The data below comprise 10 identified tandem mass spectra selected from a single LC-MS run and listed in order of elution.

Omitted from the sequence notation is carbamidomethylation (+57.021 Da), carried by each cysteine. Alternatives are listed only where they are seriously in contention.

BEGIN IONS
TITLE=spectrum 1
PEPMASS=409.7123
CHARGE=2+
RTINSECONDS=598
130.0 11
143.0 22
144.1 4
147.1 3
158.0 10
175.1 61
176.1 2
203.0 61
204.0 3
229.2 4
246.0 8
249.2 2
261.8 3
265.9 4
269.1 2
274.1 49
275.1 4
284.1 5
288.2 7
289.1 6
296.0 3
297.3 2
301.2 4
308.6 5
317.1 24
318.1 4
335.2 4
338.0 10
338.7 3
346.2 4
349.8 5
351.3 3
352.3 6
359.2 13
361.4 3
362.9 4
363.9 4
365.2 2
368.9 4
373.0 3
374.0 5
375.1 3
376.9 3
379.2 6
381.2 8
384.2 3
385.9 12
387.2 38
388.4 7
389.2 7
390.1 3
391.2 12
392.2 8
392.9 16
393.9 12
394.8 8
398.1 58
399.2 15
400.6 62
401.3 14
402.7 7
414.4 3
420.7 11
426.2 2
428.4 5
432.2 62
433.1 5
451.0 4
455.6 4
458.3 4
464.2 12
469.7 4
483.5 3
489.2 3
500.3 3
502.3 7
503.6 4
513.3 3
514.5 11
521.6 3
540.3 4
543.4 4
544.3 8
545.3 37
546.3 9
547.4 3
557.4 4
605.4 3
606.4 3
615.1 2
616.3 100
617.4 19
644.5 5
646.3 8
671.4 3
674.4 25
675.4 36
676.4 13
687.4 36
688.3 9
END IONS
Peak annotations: y3 (317.1), y4 (432.2), y5 (545.3), y6 (616.3), y7 (687.4), b2 (203.0), b3 (274.1), b4 (387.2), b5 (502.3), y1-NH3 (158.0), a4 (359.2), y1 or a2 (175.1), prec-H2O^2 (400.6), y4+i (433.1), y5+i (546.3), y6+i (617.4), y7+i (688.3)
Likeliest peptide: MAALDAAR
Match probability: 99%
PTMs: none; Chemical formula: C33H59N11O11S; Backbone bonds with an ion: 5 of 7

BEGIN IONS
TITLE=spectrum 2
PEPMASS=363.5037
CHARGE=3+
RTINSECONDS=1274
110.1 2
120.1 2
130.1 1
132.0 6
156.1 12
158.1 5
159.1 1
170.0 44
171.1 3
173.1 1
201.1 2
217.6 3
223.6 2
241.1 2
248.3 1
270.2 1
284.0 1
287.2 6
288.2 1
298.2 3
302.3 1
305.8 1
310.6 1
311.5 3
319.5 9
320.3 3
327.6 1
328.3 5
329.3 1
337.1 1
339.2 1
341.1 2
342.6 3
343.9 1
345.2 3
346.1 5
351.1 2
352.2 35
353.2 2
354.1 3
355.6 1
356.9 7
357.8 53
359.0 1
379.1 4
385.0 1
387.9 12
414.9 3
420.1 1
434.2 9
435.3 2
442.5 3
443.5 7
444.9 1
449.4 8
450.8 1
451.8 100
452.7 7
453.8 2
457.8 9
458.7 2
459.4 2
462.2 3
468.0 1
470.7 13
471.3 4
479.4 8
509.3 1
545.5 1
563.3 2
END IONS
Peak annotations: y1 (156.1), y3 (434.2), y4 (563.3), y6^2 (387.9), y7^2 (451.8), b5^2 (328.3), b2-NH3 (298.2), b5-H2O^2 or b5-NH3^2 (319.5), prec-H2O^3 (357.8), y3+i (435.3)
Likeliest peptide: WKPNEFMH
Match probability: 99%
PTMs: none; Chemical formula: C51H69N13O12S; Backbone bonds with an ion: 5 of 7

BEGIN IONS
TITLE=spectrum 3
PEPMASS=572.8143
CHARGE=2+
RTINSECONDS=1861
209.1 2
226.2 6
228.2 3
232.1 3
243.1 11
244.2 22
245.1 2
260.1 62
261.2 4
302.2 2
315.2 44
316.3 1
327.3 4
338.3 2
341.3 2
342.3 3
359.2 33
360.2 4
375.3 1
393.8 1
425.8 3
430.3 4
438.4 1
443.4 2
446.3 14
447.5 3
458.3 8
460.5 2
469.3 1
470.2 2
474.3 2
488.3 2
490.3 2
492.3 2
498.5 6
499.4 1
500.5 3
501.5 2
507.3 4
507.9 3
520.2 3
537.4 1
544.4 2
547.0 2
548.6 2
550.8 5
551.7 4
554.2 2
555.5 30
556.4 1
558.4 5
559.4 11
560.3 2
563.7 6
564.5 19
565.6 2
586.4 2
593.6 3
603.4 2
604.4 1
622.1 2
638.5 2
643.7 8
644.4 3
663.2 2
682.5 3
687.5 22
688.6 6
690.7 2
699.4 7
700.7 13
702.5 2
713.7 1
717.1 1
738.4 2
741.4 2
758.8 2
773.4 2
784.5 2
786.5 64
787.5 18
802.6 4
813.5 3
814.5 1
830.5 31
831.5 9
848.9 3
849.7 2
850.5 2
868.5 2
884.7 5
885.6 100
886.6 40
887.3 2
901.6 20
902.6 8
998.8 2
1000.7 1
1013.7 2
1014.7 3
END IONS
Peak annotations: y2 (244.2), y3 (315.2), y4 (446.3), y5 (559.4), y6 (687.5), y7 (786.5), y8 (885.6), y8^2 (443.4), y9^2 (507.3), b2 (260.1), b3 (359.2), b4 (458.3), b5 (586.4), b6 (699.4), b7 (830.5), b8 (901.6), y2-H2O (226.2), y8-NH3 (868.5), b2-NH3 (243.1), b3-NH3 (342.3), b7-NH3 (813.5), a2 (232.1), a4 (430.3), a5 (558.4), b3+i (360.2), y5+i (560.3), y6+i (688.6), y7+i (787.5), b7-NH3+i (814.5), b7+i (831.5), y8+i (886.6), b8+i (902.6)
Likeliest peptide: MQVVQIMAPK
Match probability: 99%
PTMs: none; Chemical formula: C50H89N13O13S2; Backbone bonds with an ion: 8 of 9

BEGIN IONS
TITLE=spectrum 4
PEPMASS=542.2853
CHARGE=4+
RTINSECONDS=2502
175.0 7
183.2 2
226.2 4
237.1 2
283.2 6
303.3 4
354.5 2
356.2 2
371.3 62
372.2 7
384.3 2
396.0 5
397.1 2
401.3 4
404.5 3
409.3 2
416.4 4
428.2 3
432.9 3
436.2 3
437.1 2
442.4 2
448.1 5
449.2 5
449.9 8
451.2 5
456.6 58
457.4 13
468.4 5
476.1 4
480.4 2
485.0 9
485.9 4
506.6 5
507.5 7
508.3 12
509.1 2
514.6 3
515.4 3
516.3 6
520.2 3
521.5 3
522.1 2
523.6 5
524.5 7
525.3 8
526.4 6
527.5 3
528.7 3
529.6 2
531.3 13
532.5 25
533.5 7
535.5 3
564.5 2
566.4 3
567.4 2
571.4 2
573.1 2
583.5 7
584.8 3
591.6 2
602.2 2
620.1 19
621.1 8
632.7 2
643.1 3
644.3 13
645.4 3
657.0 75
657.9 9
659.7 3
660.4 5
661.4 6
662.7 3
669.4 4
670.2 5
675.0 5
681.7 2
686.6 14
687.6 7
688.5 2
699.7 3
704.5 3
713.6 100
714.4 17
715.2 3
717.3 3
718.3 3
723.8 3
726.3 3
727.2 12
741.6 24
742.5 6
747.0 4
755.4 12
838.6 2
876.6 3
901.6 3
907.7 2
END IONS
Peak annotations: y1 (175.0), y4 (531.3), y5 (644.3), y6 (741.6), y6^2 (371.3), b2 (237.1), b12^2 (657.0), b13^2 (713.6), a5 or b14^3 (508.3), y5+i (645.4), y6+i (742.5)
Likeliest peptide: VHPSDLGDKSEFLPLDLQR
Match probability: 99%
PTMs: none; Chemical formula: C96H152N26O31; Backbone bonds with an ion: 6 of 18

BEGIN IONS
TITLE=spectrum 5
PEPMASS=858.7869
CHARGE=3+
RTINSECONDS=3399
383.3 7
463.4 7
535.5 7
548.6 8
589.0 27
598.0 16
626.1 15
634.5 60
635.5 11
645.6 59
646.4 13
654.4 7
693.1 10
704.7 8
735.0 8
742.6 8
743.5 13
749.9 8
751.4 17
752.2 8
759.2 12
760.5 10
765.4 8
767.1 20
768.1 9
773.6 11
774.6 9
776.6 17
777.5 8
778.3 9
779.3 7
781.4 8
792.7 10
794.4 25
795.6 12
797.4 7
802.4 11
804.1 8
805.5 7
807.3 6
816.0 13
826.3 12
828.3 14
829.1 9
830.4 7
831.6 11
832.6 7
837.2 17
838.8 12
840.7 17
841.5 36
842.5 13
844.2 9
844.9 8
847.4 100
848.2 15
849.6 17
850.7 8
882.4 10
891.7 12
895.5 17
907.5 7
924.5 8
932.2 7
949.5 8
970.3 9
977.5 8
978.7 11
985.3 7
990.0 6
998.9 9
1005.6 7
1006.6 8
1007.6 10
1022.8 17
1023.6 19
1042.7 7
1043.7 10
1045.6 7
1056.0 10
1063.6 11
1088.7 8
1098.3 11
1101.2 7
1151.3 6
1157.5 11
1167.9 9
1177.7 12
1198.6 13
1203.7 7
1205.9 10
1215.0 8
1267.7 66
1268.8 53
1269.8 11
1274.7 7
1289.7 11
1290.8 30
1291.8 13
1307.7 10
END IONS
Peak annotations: y3 (383.3), y6 (794.4), y7 (895.5), y10 (1267.7), y10^2 (634.5), y19^2 (1098.3), b8 (924.5), b11^2 (598.0), b12 (1307.7), b12^2 (654.4), b15^2 (840.7), b6-H2O (646.4), b8-NH3 (907.5), b10-NH3 (1063.6), b12-H2O (1289.7), b12-H2O^2 (645.6), b15-H2O^2 (831.6), y13^2 or b14^2 (776.6), y8 or b9 (1023.6), y6+i (795.6), y10+i (1268.8)
Likeliest peptide: QNHGNILFVGNIPFQTPWQHVK
Match probability: 99%
PTMs: none; Chemical formula: C120H176N34O30; Backbone bonds with an ion: 7 of 21

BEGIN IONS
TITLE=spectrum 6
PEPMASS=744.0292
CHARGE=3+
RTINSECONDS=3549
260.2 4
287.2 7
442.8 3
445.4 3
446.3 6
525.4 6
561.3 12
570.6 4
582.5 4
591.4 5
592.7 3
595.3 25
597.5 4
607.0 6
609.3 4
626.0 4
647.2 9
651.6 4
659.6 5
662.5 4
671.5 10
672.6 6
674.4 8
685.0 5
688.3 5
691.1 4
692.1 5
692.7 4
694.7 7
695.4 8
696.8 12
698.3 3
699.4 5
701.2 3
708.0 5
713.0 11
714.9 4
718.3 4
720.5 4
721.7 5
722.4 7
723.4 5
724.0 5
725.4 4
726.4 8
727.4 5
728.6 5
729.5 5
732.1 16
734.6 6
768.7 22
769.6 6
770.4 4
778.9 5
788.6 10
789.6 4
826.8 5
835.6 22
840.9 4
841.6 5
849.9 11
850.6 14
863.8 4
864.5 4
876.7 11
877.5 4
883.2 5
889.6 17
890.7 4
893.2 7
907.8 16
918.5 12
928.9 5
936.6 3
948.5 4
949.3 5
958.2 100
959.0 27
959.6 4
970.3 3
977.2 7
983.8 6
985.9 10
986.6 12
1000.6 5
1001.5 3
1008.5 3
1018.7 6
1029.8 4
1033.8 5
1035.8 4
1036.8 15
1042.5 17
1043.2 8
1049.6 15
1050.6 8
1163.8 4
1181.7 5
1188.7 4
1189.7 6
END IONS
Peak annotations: y2 (260.2), y4 (446.3), y5 (561.3), y6 (674.4), y7 (788.6), y8 (889.6), y9 (1018.7), y10 (1181.7), b5 (647.2), b8 (918.5), b9 (1049.6), b11^2 (671.5), b14^2 (835.6), b17^2 (985.9), b18^2 (1042.5), b12-H2O^2 (713.0), y7+i (789.6), y8+i (890.7), b9+i (1050.6)
Likeliest peptide: RFVDEVGDMYETNIDSVLK
Match probability: 99%
PTMs: none; Chemical formula: C97H152N24O34S; Backbone bonds with an ion: 11 of 18

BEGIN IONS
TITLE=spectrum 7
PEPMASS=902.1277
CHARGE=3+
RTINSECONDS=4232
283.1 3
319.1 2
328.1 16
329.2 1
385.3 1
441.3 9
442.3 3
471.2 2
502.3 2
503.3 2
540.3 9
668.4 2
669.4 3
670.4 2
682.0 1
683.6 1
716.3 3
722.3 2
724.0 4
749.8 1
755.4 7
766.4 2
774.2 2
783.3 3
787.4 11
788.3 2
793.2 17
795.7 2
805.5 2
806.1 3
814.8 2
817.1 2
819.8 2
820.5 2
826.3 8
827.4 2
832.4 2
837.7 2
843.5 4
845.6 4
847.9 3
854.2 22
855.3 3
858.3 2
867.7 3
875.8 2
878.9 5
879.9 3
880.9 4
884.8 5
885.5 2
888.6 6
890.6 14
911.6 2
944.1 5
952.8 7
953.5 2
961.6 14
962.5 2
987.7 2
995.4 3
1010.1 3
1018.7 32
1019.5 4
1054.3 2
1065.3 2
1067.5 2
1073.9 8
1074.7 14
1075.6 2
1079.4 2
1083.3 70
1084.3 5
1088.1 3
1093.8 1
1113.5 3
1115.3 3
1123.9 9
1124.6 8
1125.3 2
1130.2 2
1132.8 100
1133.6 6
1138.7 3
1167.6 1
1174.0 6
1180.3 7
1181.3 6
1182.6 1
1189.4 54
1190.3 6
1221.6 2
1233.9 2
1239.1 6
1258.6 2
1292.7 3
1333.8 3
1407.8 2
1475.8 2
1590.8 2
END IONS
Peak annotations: y9 (987.7), y10 (1074.7), y12 (1333.8), y13^2 (724.0), y15^2 (854.2), y17^2 (961.6), y18^2 (1018.7), y19^2 (1083.3), y20^2 (1132.8), y21^2 (1189.4), y21^3 (793.2), b3 (328.1), b4 (441.3), b5 (540.3), b6 (669.4), y19-H2O^2 (1073.9), y21-H2O^3 (787.4), y20-H2O^2 or y20-NH3^2 (1123.9), b4+i (442.3), y10+i (1075.6)
Likeliest peptide: DLVLVENQSPYLCVSSFHLAIDGK
Match probability: 99%
PTMs: only the fixed ones; Chemical formula: C121H190N30O38S; Backbone bonds with an ion: 10 of 23

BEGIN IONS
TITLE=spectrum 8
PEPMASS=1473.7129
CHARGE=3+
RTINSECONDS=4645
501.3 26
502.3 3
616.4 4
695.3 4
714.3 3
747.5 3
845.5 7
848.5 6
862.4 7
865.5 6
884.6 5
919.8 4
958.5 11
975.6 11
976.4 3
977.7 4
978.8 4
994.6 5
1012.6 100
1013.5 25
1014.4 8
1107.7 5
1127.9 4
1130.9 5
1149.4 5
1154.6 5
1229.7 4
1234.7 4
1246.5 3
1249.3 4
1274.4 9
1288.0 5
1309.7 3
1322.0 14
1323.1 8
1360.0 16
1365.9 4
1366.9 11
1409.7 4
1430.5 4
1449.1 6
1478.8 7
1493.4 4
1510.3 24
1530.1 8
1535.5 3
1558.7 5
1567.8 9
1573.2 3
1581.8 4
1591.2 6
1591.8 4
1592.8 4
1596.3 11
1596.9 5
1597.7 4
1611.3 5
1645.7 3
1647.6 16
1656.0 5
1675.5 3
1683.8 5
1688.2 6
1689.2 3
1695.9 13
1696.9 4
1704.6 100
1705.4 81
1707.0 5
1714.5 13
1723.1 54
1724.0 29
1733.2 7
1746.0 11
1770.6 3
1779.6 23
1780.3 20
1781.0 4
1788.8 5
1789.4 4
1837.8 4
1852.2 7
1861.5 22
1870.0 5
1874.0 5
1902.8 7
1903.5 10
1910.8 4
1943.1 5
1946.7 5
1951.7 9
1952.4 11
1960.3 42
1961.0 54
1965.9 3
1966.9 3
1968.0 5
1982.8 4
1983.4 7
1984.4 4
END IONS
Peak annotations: y4 (501.3), y5 (616.4), y9 (1012.6), y12 (1365.9), y13 (1478.8), y22^2 (1274.4), y30^2 (1723.1), y31^2 (1779.6), y35^3 (1360.0), b7 (862.4), b8 (975.6), b27^2 (1596.3), b29^2 (1704.6), b34^2 (1960.3), y9-H2O (994.6), b7-NH3 (845.5), b8-NH3 (958.5), y4+i (502.3), b8+i (976.4), y9+i (1013.5)
Likeliest peptide: NIDLGWYLPTLDTCPIHSDEELMQVLHTDPGIEDPKEK
Match probability: 90%
PTMs: only the fixed ones; Chemical formula: C195H300N48O65S2; Backbone bonds with an ion: 10 of 37

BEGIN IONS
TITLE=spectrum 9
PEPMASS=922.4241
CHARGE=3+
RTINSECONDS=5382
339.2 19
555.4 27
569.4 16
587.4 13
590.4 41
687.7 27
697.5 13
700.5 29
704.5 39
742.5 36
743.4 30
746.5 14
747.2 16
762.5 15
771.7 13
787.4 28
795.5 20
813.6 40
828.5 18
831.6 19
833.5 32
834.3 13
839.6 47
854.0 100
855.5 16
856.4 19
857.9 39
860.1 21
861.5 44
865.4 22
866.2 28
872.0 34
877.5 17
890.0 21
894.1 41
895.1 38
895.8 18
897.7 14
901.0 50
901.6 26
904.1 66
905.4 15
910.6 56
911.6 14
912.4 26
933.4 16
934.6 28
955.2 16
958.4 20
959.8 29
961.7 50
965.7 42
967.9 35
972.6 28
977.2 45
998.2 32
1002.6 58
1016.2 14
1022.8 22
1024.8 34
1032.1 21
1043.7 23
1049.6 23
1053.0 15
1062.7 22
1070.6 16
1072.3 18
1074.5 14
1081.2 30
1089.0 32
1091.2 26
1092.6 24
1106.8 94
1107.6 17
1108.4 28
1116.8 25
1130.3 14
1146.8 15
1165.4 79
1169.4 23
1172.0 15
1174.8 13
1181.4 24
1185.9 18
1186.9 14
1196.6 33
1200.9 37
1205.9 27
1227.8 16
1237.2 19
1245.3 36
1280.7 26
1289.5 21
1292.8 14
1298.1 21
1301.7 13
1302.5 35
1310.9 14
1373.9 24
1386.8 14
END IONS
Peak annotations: y5 (590.4), y6 (704.5), y7 (833.5), y8 (934.6), y10 (1092.6), y17^2 (977.2), b5 (587.4), b6 (700.5), b7 (813.6), b10 (1200.9), b11 (1386.8), b15^2 (866.2), b19^2 (1089.0), b5-H2O (569.4), b7-H2O (795.5), b18-H2O^2 (1022.8), y7+i (834.3)
Likeliest peptide: AVWDDLLQQMWESAGTTENPQSMK
Match probability: 90%
PTMs: none; Chemical formula: C119H181N31O41S2; Backbone bonds with an ion: 11 of 23

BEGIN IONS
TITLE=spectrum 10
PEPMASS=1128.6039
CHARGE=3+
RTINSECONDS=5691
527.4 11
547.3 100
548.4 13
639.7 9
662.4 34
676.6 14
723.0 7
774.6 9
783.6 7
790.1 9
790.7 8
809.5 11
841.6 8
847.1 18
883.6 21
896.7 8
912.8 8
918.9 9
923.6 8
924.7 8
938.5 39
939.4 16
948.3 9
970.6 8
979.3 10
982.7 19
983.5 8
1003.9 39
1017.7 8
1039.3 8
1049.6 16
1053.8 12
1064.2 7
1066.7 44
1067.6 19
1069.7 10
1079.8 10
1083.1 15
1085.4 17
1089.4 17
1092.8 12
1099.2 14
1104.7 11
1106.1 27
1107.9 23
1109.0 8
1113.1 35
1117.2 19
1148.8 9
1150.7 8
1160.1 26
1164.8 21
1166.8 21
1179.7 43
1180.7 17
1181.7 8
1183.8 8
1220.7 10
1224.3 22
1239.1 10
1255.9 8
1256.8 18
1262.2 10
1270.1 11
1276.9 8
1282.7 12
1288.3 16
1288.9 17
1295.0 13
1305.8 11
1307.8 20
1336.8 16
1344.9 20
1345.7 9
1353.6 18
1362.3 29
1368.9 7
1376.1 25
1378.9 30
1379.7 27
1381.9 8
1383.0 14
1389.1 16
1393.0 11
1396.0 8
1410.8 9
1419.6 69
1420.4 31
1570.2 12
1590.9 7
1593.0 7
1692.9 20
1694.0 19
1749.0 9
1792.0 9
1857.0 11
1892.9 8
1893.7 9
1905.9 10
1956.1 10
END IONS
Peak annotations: y5 (547.3), y6 (662.4), y7 (809.5), y8 (938.5), y9 (1066.7), y10 (1179.7), y11 (1307.8), y12 (1378.9), y15 (1692.9), y16 (1792.0), y16^2 (896.7), b5 (527.4), b8 (883.6), b9 (982.7), b10 (1053.8), b11 (1166.8), b15 (1593.0), b19^2 (1003.9), b20^2 (1039.3), b22^2 (1160.1), b24^2 (1288.3), b26^2 (1419.6), y9-NH3 (1049.6), y26-H2O^2 (1420.4), b11-H2O (1148.8), b12-H2O (1276.9), b22-H2O^2 (1150.7), y5+i (548.4), y8+i (939.4), b9+i (983.5), y9+i (1067.6), y10+i (1180.7), y12+i (1379.7), y15+i (1694.0)
Likeliest peptide: KVALDENIVALQNALVSNIAQIQEFDPGFAR
Match probability: 99%
PTMs: none; Chemical formula: C151H243N41O47; Backbone bonds with an ion: 15 of 30

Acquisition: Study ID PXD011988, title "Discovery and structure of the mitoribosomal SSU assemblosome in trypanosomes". Origin (species): Trypanosoma brucei brucei TREU927. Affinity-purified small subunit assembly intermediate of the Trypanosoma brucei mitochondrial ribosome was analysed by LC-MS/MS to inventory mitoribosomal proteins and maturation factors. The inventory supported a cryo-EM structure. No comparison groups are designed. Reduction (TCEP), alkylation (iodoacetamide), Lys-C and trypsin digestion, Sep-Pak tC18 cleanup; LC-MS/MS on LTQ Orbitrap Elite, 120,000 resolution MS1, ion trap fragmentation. The sample: strain: TREU927; material: affinity-purified mitoribosomal small subunit assembly intermediate. The proteins had been digested by trypsin. Note that the instrument was LTQ Orbitrap Elite. Expect fragment mass errors of up to 0.5 m/z.